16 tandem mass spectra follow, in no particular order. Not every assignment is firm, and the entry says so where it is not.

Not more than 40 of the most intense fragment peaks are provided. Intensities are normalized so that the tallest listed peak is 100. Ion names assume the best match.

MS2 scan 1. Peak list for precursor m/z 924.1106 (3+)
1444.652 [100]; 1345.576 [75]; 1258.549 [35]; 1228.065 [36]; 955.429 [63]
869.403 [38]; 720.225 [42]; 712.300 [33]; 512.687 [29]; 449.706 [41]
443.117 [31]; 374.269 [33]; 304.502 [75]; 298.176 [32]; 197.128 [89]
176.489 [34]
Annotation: 197.128 is b2-H2O, 298.176 is b3-H2O, 712.300 is y5, 955.429 is y8, 1228.065 is y22^2, 1258.549 is y11, 1345.576 is y12, 1444.652 is y13
Sequences that fit:
1. LTTPTYGDLNHLVSATMSGVTTC[+119.0041]LR | 35%

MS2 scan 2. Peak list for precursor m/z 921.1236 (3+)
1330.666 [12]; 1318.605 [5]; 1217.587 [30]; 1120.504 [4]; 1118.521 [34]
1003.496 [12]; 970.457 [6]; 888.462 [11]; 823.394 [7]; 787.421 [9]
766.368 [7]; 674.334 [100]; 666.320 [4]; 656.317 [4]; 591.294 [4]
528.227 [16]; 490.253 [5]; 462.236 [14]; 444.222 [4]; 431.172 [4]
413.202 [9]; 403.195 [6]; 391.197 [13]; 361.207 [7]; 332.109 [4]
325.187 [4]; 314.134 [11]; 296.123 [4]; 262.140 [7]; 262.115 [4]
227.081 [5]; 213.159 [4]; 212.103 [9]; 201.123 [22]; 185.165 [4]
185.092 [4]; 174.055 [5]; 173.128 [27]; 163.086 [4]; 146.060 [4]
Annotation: 173.128 is a2, 185.092 is internal-PS, 185.165 is internal-LV-CO, 201.123 is b2, 212.103 is internal-PN, 213.159 is internal-LV, 262.140 is y2, 296.123 is internal-PSE-H2O, 314.134 is internal-PSE, 325.187 is internal-PNI, 332.109 is internal-DDT, 361.207 is y3, 391.197 is b3, 413.202 is internal-PSEV, 444.222 is b4-H2O, 462.236 is b4, 490.253 is y4, 528.227 is internal-PSEVD, 591.294 is b5-H2O, 656.317 is y6-H2O, 666.320 is b6, 674.334 is y6, 787.421 is y7, 888.462 is y8, 1003.496 is y9, 1118.521 is y10, 1217.587 is y11, 1318.605 is b13, 1330.666 is y12
Sequences that fit:
1. SIW(+3.99)AFGPDATGPNILVDDTLPSEVDK | 90%

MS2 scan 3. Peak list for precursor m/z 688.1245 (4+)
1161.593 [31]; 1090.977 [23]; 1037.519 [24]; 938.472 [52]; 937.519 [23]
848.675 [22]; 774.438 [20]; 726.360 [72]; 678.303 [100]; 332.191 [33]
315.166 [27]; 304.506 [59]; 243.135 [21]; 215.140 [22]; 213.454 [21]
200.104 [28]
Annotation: 200.104 is b2, 678.303 is y5, 938.472 is y7, 1037.519 is y8
Sequences that fit:
1. AQLVVIAHDVDPIELVVFLPALC[+119.0041]R | 35%

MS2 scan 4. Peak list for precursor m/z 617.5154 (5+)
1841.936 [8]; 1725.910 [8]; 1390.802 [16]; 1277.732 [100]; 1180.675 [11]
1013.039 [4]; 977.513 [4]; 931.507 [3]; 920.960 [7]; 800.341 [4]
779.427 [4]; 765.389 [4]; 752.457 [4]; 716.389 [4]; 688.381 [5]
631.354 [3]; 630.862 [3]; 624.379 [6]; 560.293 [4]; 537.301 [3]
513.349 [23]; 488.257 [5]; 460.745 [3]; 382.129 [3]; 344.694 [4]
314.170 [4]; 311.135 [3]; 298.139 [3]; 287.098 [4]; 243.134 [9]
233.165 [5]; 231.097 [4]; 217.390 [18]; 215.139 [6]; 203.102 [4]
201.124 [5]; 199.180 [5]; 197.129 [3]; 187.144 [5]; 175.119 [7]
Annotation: 175.119 is y1, 187.144 is internal-TL-CO, 197.129 is internal-TL-H2O, 203.102 is internal-TT, 215.139 is internal-TL, 243.134 is internal-LE, 287.098 is b3, 314.170 is internal-LEA, 513.349 is y4, 560.293 is y25^5, 630.862 is y11-NH3^2, 752.457 is y13^2, 800.341 is b9-NH3, 920.960 is y15^2, 977.513 is y16^2, 1013.039 is y17^2, 1180.675 is y10, 1277.732 is y11, 1390.802 is y12, 1725.910 is y14
Sequences that fit:
1. DGNASGTTLLEALDC(+119.00)ILPPTRPTDKPLR | 40%

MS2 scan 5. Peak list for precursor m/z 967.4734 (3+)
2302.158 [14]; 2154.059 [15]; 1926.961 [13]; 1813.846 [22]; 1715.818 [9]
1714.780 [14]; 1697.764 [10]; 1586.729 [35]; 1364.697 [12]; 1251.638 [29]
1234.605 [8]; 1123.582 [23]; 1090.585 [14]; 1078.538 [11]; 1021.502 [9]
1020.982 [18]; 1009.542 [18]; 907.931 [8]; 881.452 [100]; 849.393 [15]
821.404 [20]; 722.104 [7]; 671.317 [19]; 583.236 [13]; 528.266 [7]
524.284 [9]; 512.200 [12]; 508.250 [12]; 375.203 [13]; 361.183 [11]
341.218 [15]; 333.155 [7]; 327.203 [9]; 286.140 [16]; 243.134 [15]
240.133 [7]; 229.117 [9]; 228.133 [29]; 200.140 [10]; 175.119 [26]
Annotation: 175.119 is y1, 200.140 is internal-LN-CO, 228.133 is internal-LN, 229.117 is internal-DL, 243.134 is internal-LE, 286.140 is b3, 327.203 is internal-NLV, 333.155 is internal-NAF, 341.218 is internal-LNL, 361.183 is y3, 375.203 is internal-FLN, 508.250 is y4, 512.200 is b5-NH3, 583.236 is b6-NH3, 671.317 is y5, 849.393 is y13-NH3^2, 881.452 is y7, 1009.542 is y8, 1123.582 is y9, 1234.605 is y10-NH3, 1251.638 is y10, 1364.697 is y22^2, 1586.729 is y12, 1697.764 is y13-NH3, 1714.780 is y13, 1813.846 is y14, 1926.961 is y15, 2154.059 is y17
Sequences that fit:
1. GDLENAFLNLVQC[+119.0041]IQNKPLYFADR | 40%

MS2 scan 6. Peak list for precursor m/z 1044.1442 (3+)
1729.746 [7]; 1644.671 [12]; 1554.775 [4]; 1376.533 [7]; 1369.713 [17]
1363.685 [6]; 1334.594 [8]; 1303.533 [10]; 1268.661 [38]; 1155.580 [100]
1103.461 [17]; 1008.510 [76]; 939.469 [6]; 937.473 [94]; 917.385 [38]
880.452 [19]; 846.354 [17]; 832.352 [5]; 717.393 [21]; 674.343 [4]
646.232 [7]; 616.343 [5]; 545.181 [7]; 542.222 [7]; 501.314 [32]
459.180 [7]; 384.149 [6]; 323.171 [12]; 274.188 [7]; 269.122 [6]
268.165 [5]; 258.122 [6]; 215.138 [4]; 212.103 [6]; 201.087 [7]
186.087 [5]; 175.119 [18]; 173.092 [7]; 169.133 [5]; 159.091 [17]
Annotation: 159.091 is imm(W), 173.092 is a2, 175.119 is y1, 186.087 is internal-GQ, 201.087 is b2, 215.138 is internal-TL, 258.122 is internal-AW, 274.188 is y2, 323.171 is internal-PPQ, 501.314 is y4, 545.181 is internal-PPQC(+119.00), 616.343 is y5, 646.232 is internal-PPQC(+119.00)T, 717.393 is y6, 880.452 is y7, 937.473 is y8, 1008.510 is y9, 1155.580 is y10, 1268.661 is y11, 1303.533 is b11, 1369.713 is y12
Sequences that fit:
1. AEPPQC(+119.00)TSLAWSADGQTLFAGYTDNLVR | 75%

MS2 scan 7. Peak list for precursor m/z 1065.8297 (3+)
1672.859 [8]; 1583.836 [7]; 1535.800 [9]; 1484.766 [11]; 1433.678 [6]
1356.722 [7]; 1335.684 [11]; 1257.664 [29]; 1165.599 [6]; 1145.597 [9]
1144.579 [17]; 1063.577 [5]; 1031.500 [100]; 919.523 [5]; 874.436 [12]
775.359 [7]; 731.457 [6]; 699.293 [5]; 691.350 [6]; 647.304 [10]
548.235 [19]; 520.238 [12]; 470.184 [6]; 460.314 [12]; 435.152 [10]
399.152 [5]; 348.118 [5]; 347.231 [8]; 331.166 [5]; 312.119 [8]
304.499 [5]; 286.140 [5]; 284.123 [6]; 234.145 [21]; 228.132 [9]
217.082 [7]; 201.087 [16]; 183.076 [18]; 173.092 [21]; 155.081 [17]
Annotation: 173.092 is a2, 183.076 is b2-H2O, 201.087 is b2, 228.132 is internal-LGG, 234.145 is y2, 312.119 is b3-H2O, 347.231 is y3, 399.152 is b4-H2O, 460.314 is y4, 731.457 is y7, 919.523 is y9, 1063.577 is y11, 1335.684 is y15, 1433.678 is y29^2, 1535.800 is y17
Sequences that fit:
1. EAESCD(-18.01)CLQGFQLTH(+15.99)SLGGGTGSGMGTLLISK | 35%

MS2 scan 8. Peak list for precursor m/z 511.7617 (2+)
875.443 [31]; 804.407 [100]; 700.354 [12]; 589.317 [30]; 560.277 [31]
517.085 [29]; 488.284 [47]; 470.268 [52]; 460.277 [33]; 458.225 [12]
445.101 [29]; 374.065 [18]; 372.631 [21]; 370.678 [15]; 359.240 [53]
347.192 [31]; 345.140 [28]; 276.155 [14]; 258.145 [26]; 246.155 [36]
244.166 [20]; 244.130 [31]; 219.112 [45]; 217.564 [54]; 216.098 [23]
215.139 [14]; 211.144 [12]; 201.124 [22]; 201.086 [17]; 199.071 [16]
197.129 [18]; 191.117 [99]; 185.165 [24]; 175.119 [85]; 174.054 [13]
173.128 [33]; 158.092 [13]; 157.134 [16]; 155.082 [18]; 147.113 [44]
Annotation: 147.113 is y1, 191.117 is a2, 219.112 is b2, 258.145 is y2-H2O, 276.155 is y2, 345.140 is internal-SQE, 347.192 is y3, 458.225 is internal-SQEI, 460.277 is y4, 589.317 is y5, 700.354 is y6-NH3, 804.407 is y7, 875.443 is y8
Sequences that fit:
1. FASQEIAEK | 65%
2. FASQELAEK | 35%
I/L variants: identical fragment masses.

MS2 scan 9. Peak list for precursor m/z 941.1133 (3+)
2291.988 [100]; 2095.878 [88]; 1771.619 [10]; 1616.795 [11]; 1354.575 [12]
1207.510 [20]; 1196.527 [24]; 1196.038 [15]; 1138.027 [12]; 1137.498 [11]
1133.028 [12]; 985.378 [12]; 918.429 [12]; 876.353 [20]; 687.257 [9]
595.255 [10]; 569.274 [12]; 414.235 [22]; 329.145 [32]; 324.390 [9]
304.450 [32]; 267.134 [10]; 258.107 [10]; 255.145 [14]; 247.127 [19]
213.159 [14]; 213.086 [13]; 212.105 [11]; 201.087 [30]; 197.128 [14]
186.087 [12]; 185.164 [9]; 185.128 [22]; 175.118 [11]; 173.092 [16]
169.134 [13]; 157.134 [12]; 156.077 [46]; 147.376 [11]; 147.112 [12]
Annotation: 157.134 is internal-LA-CO, 169.134 is internal-PV-CO, 185.128 is internal-LA, 185.164 is internal-VL-CO, 197.128 is internal-PV, 213.159 is internal-VL, 247.127 is y2, 595.255 is b11-H2O^2, 876.353 is b8, 1137.498 is b20-H2O^2, 1196.038 is b21^2, 1207.510 is b11, 1354.575 is b12, 2095.878 is b18, 2291.988 is b20
Sequences that fit:
1. KLDDDSDSPSFFEEKPEEPVVLALD | 90%

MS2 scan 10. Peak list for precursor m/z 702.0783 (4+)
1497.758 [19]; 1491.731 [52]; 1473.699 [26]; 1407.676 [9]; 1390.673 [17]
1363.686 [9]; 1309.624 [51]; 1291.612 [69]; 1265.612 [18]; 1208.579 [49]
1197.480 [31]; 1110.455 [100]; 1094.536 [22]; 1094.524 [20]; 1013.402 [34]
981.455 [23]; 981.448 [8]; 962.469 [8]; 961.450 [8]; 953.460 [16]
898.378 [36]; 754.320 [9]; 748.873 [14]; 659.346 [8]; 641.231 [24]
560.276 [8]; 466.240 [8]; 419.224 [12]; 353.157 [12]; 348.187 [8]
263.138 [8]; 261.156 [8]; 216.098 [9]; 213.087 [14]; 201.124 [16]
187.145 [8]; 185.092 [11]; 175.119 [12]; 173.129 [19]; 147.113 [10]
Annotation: 147.113 is y1, 173.129 is internal-TV-CO, 185.092 is internal-SP, 201.124 is internal-TV, 213.087 is internal-PD, 216.098 is b2, 261.156 is y3, 348.187 is y4, 353.157 is b3, 419.224 is y5, 466.240 is b4, 641.231 is y6, 754.320 is y7, 898.378 is y9, 953.460 is a9, 981.455 is b9, 1013.402 is y10, 1094.536 is b10, 1110.455 is y11, 1197.480 is y12, 1208.579 is b11, 1291.612 is b12-H2O, 1309.624 is b12, 1390.673 is b13-H2O, 1491.731 is b14-H2O
Sequences that fit:
1. TNHIGHTGYLNTVTVSPDGSLC[+119.0041]ASGGK | 40%

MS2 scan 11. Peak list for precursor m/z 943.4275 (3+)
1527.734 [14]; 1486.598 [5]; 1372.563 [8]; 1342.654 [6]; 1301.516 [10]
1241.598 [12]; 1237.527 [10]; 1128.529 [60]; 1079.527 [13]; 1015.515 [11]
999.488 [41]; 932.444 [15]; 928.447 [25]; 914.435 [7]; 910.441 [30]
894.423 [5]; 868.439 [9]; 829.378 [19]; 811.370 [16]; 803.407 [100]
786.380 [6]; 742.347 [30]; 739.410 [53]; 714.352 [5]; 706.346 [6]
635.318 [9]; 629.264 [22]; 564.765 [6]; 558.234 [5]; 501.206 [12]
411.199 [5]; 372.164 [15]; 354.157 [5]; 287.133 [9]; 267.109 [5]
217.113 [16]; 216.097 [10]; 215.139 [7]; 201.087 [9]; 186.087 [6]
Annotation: 186.087 is internal-NA, 201.087 is internal-AE, 215.139 is internal-IT, 216.097 is internal-TN, 267.109 is internal-HE, 287.133 is internal-TNA, 354.157 is b3-H2O, 372.164 is b3, 411.199 is internal-PANQ, 501.206 is b4, 558.234 is internal-PANQM[+15.9949], 564.765 is b10^2, 629.264 is b5, 635.318 is y5, 706.346 is y6, 714.352 is a6, 739.410 is y7-CH4SO, 742.347 is b6, 786.380 is y7-NH3, 803.407 is y7, 811.370 is b7-H2O, 829.378 is b7, 910.441 is b8-H2O, 914.435 is y8-H2O, 928.447 is b8, 932.444 is y8, 999.488 is b9, 1015.515 is y9-CH4SO, 1128.529 is b10, 1237.527 is y10-CH4SO, 1241.598 is b11, 1301.516 is y10, 1342.654 is b12, 1372.563 is y11, 1486.598 is y12, 1527.734 is b14
Sequences that fit:
1. AYHEQLSVAEITNAC[+119.0041]FEPANQM[+15.9949]VK | 40%

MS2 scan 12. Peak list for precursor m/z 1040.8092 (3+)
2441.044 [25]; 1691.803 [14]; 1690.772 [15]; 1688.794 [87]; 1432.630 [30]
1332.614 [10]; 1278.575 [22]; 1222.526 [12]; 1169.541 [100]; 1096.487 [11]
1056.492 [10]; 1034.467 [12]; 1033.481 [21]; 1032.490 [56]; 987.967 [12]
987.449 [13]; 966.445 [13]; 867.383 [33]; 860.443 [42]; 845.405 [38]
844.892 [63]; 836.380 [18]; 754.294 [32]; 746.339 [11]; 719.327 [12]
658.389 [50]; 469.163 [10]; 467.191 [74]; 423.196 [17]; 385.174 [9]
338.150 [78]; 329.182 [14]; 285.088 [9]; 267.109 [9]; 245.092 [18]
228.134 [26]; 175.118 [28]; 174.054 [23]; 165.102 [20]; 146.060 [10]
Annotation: 175.118 is y1, 267.109 is internal-EH, 338.150 is b2, 423.196 is internal-HGID, 467.191 is b3, 469.163 is internal-SDEH, 658.389 is y5, 836.380 is y15-NH3^2, 844.892 is y15^2, 860.443 is y7, 987.449 is y18^2, 1032.490 is y9, 1169.541 is y10, 1332.614 is y11, 1432.630 is b12, 1688.794 is y15
Sequences that fit:
1. FW(+3.99)EVISDEHGIDPTGTYHGDSDLQLER | 40%

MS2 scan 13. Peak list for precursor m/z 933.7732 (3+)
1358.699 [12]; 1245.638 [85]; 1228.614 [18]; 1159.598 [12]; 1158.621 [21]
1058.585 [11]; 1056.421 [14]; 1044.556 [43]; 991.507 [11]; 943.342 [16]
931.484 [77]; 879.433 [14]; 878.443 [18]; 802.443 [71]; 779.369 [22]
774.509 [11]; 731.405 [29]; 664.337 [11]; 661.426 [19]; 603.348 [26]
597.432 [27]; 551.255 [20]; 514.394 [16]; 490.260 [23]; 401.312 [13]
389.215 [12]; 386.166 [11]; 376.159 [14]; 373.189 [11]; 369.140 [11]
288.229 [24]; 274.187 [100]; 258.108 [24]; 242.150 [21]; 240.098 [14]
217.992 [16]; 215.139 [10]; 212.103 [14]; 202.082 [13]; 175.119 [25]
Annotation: 175.119 is y1, 202.082 is internal-SN, 215.139 is internal-IT, 240.098 is internal-QE-H2O, 242.150 is internal-QL, 258.108 is internal-QE, 274.187 is y2, 373.189 is internal-LQM, 386.166 is internal-QEQ, 389.215 is y3, 490.260 is y4, 603.348 is y5, 731.405 is y6, 802.443 is y7, 931.484 is y8, 943.342 is b7, 1044.556 is y9, 1056.421 is b8, 1158.621 is y10, 1228.614 is y11-NH3, 1245.638 is y11
Sequences that fit:
1. YC[+119.0041]GQLQMIQEQISNLEAQITDVR | 35%

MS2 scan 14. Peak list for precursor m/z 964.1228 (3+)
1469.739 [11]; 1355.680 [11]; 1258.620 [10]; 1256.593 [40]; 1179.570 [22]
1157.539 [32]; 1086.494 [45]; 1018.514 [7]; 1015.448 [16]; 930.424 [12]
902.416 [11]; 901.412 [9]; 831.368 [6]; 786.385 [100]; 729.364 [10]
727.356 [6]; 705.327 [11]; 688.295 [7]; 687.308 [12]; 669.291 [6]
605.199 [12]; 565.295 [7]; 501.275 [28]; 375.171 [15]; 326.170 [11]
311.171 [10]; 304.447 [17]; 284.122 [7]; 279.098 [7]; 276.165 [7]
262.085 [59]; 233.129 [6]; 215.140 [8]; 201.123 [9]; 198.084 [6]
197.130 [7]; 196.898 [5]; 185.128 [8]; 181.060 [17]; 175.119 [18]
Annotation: 175.119 is y1, 198.084 is b2-CH4SO, 215.140 is internal-IT, 262.085 is b2, 276.165 is y2, 311.171 is b3-CH4SO, 326.170 is internal-PLD, 375.171 is b3, 501.275 is y4, 605.199 is internal-PLDGC[+119.0041], 687.308 is b7-H2O, 688.295 is b7-NH3, 705.327 is b7, 729.364 is y6, 786.385 is y7, 901.412 is y8, 902.416 is y16^2, 1015.448 is y9, 1086.494 is y10, 1157.539 is y11, 1179.570 is y22^2, 1256.593 is y12, 1258.620 is y24^2, 1355.680 is y13
Sequences that fit:
1. NM[+15.9949]ITGTAPLDGC[+119.0041]ILVVAANDGPMPQTR | 35%

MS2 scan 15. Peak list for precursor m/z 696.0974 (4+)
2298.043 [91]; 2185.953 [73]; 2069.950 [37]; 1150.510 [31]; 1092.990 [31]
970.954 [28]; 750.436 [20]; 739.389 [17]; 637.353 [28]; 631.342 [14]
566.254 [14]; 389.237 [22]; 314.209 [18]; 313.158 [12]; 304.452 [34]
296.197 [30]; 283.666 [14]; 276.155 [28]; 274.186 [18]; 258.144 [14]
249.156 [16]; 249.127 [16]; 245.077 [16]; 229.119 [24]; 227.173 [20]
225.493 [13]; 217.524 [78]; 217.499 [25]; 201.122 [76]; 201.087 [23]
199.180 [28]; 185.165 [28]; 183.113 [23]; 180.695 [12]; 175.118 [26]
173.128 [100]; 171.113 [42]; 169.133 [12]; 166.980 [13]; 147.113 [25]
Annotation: 147.113 is y1, 171.113 is b2, 258.144 is y2-H2O, 276.155 is y2, 296.197 is internal-IIS-H2O, 314.209 is internal-IIS, 389.237 is y3, 637.353 is y5, 750.436 is y6, 970.954 is y16^2, 1092.990 is y18^2, 2069.950 is y17, 2298.043 is y19
Sequences that fit:
1. GIISILDEEC[+119.0041]LRPGEATDLTFLEK | 35%

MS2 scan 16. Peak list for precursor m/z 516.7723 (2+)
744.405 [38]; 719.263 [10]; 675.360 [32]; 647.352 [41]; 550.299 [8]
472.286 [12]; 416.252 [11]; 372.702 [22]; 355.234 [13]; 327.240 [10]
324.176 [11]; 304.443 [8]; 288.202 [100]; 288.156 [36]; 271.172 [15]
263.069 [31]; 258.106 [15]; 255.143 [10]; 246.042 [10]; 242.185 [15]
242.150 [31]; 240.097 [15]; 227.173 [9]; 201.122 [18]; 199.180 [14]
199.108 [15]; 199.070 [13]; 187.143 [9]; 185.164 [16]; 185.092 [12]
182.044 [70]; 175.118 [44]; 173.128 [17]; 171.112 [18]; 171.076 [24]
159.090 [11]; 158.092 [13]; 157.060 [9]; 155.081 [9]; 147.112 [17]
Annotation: 199.070 is b2-CH4SO, 263.069 is b2, 288.156 is y3, 416.252 is y4
Sequences that fit:
1. DM(+15.99)AGLLKPTA | 35%

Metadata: The sample was sourced from Homo sapiens. The proteins were cleaved with trypsin. Note that the instrument was Q Exactive HF. Note that fragments of known charge are reported as if singly charged.